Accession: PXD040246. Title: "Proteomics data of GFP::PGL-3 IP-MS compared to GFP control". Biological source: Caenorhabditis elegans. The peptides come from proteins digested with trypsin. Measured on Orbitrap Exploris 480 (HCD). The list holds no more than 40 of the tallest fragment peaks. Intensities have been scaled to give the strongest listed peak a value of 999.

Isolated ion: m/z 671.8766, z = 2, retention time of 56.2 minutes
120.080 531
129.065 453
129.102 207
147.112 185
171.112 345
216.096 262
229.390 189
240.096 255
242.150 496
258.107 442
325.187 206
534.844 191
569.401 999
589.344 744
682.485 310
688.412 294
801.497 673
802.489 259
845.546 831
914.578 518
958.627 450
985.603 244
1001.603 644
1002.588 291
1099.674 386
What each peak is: 120.08 -> imm(F); 216.10 -> a2; 589.34 -> y5; 688.41 -> y6; 801.50 -> y7; 914.58 -> y8
Assignment: NENALLVPFGLR - secure
PTMs: none
Precursor mass error: -1.4 ppm
Bond coverage: 4 of 11
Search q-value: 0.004
Neutral mass: 1341.739 Da
Residues the ladder does not order: N1-A4, P8-R12